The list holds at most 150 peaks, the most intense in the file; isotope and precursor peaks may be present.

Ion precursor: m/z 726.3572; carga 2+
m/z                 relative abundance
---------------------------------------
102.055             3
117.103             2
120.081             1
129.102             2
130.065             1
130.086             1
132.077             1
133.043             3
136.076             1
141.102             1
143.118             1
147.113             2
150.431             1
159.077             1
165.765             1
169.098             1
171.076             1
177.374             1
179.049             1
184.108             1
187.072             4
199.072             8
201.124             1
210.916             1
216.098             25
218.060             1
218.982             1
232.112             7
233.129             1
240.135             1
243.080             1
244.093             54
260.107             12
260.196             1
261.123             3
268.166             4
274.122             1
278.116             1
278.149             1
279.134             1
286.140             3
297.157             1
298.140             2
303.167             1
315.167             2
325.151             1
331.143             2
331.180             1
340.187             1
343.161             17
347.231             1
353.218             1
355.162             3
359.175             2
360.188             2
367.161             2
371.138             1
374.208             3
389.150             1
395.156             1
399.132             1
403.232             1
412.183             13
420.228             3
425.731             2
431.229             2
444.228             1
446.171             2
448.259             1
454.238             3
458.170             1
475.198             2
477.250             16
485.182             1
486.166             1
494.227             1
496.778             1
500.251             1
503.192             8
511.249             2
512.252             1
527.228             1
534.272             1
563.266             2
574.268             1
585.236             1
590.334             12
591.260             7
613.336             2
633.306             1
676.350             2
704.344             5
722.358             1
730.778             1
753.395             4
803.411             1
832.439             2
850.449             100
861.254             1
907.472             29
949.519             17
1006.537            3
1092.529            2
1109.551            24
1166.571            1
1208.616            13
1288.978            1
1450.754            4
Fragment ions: immonium E = 102.055 | y1-H2O = 129.102 | y1-NH3 = 130.086 | immonium C(cam) = 133.043 | immonium Y = 136.076 | y1 = 147.113 | a2 = 216.098 | int(GC(cam)) = 218.060 | int(VC(cam)-CO) = 232.112 | int(PY-CO) = 233.129 | b2 = 244.093 | int(VC(cam)) = 260.107 | y2 = 260.196 | int(PY) = 261.123 | int(C(cam)I) = 274.122 | a3 = 315.167 | b3-H2O = 325.151 | int(LGC(cam)) = 331.143 | b3 = 343.161 | int(VC(cam)V) = 359.175 | int(EVC(cam)-H2O) = 371.138 | int(PYL) = 374.208 | int(EVC(cam)) = 389.150 | y3 = 420.228 | y7 2+ = 425.731 | int(PYLG) = 431.229 | int(LGC(cam)I) = 444.228 | a4 = 475.198 | y4 = 477.250 | b4-H2O = 485.182 | b4 = 503.192 | y5 = 590.334 | int(PYLGC(cam)) = 591.260 | int(PYLGC(cam)I) = 704.344 | y6 = 753.395 | y7 = 850.449 | y8 = 949.519 | y9-NH3 = 1092.529 | y9 = 1109.551 | y10 = 1208.616
First choice: (cam)-GEVC(cam)VPYLGC(cam)IK
Probability correct: 55%
Also possible: GE(cam)VC(cam)VPYLGC(cam)IK (confidence 20%); anything else (confidence 25%)
Measured neutral mass: 1450.700 Da

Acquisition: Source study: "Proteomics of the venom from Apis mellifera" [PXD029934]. Source organism: Apis mellifera. Sample conditions: material: crude venom. The enzyme used for digestion was trypsin. Instrument | Q Exactive HF-X.